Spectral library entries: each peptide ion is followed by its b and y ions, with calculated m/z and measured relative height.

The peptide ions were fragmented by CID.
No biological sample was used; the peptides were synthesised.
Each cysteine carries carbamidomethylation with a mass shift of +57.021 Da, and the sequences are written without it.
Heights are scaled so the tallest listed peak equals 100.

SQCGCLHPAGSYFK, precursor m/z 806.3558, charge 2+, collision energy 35
294.181/3.0 = y2
376.129/3.0 = b3
385.198/2.0 = y7 2+
422.165/2.0 = b7 2+
453.727/1.0 = y8 2+
457.245/8.0 = y3
470.692/2.0 = b8 2+
506.210/2.0 = b9 2+
510.269/7.0 = y9 2+
534.721/1.0 = b10 2+
544.277/4.0 = y4
578.237/2.0 = b11 2+
590.284/3.0 = y10 2+
593.181/5.0 = b5
601.298/13.0 = y5
618.795/3.0 = y11 2+
659.769/8.0 = b12 2+
672.335/6.0 = y6
698.810/32.0 = y12 2+
706.265/7.0 = b6
733.303/5.0 = b13 2+
769.388/100.0 = y7
843.324/57.0 = b7
906.447/27.0 = y8
940.376/6.0 = b8
1011.414/6.0 = b9
1019.531/12.0 = y9
1068.435/4.0 = b10
1155.467/5.0 = b11
1179.562/7.0 = y10
1236.583/12.0 = y11
1318.530/7.0 = b12
1396.614/12.0 = y12
1465.599/10.0 = b13

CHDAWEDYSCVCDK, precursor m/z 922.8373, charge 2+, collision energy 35
262.140/1.0 = y2
298.097/25.0 = b2
413.124/23.0 = b3
422.170/26.0 = y3
466.186/5.0 = y7 2+
484.161/26.0 = b4
521.239/14.0 = y4
539.190/1.0 = b8 2+
582.706/2.0 = b9 2+
588.221/3.0 = y9 2+
662.721/3.0 = b10 2+
670.240/37.0 = b5
681.269/21.0 = y5
716.779/5.0 = y11 2+
768.302/56.0 = y6
774.292/3.0 = y12 2+
792.271/3.0 = b12 2+
799.283/32.0 = b6
842.822/21.0 = y13 2+
849.785/7.0 = b13 2+
914.310/100.0 = b7
931.365/58.0 = y7
1046.392/67.0 = y8
1077.373/39.0 = b8
1164.405/18.0 = b9
1175.434/100.0 = y9
1324.436/8.0 = b10
1361.514/81.0 = y10
1423.504/22.0 = b11
1432.551/52.0 = y11
1547.578/64.0 = y12
1583.535/8.0 = b12
1698.562/13.0 = b13

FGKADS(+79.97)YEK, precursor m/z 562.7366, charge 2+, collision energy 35
205.097/7.0 = b2
260.132/1.0 = b5 2+
276.155/12.0 = y2
333.192/39.0 = b3
343.631/1.0 = b6 2+
396.644/3.0 = y6 2+
404.229/40.0 = b4
425.163/1.0 = b7 2+
439.219/52.0 = y3
460.692/100.0 = y7 2+
489.202/55.0 = y8 2+
519.256/93.0 = b5
606.217/53.0 = y4
686.255/9.0 = b6
721.244/27.0 = y5
792.281/82.0 = y6
849.318/4.0 = b7
920.376/7.0 = y7
977.398/9.0 = y8
978.360/34.0 = b8

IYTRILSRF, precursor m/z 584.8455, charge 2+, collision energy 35
277.155/10.5 = b2
409.219/10.5 = y3
446.772/10.5 = y7 2+
502.306/100.0 = b8 2+
522.303/15.8 = y4
528.303/5.3 = y8 2+
534.303/15.8 = b4
635.388/21.1 = y5
760.472/15.8 = b6
847.504/10.5 = b7

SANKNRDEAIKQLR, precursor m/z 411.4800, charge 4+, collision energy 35
159.076/3.0 = b2
175.119/5.0 = y1
208.634/3.0 = y3 2+
273.119/4.0 = b3
288.203/9.0 = y2
329.224/2.0 = y5 2+
336.183/1.0 = b6 2+
364.742/8.0 = y6 2+
367.188/4.0 = b10 3+
376.888/3.0 = y9 3+
393.696/5.0 = b7 2+
401.214/2.0 = b4
414.902/2.0 = y10 3+
416.262/15.0 = y3
429.264/7.0 = y7 2+
452.572/6.0 = b12 3+
458.218/20.0 = b8 2+
486.777/3.0 = y8 2+
490.267/25.0 = b13 3+
493.736/11.0 = b9 2+
495.615/100.0 = y12 3+
515.257/3.0 = b5
519.294/23.0 = y13 3+
544.357/11.0 = y4
550.278/12.0 = b10 2+
614.326/8.0 = b11 2+
621.849/3.0 = y10 2+
986.465/1.0 = b9

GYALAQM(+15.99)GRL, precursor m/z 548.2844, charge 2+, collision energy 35
221.092/13.0 = b2
288.203/4.0 = y2
292.129/37.0 = b3
310.663/1.0 = y5 2+
345.224/20.0 = y3
346.181/6.0 = y6 2+
402.723/13.0 = y7 2+
405.213/19.0 = b4
438.242/31.0 = y8 2+
476.250/26.0 = b5
482.737/100.0 = b9 2+
492.260/32.0 = y4
519.774/2.0 = y9 2+
604.309/8.0 = b6
620.318/51.0 = y5
691.356/75.0 = y6
751.344/16.0 = b7
804.440/29.0 = y7
808.366/3.0 = b8
875.477/14.0 = y8
964.467/4.0 = b9

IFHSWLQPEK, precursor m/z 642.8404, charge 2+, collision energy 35
261.160/1.0 = b2
373.208/23.0 = y3
398.219/14.0 = b3
400.719/2.0 = y6 2+
485.251/6.0 = b4
501.267/6.0 = y4
512.764/100.0 = y8 2+
569.788/1.0 = b9 2+
586.298/18.0 = y9 2+
614.351/11.0 = y5
671.330/5.0 = b5
784.414/13.0 = b6
800.430/16.0 = y6
887.462/40.0 = y7
912.473/29.0 = b7
1024.521/15.0 = y8
1138.568/4.0 = b9

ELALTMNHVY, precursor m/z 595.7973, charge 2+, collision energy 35
182.081/6.0 = y1
243.134/7.0 = b2
281.150/3.0 = y2
314.171/10.0 = b3
382.673/3.0 = y6 2+
418.208/7.0 = y3
427.255/7.0 = b4
439.215/6.0 = y7 2+
455.726/4.0 = b8 2+
474.734/6.0 = y8 2+
505.260/19.0 = b9 2+
528.303/6.0 = b5
531.276/1.0 = y9 2+
532.251/20.0 = y4
659.343/2.0 = b6
663.292/42.0 = y5
764.340/100.0 = y6
877.424/19.0 = y7
910.445/3.0 = b8
948.461/21.0 = y8
1009.514/9.0 = b9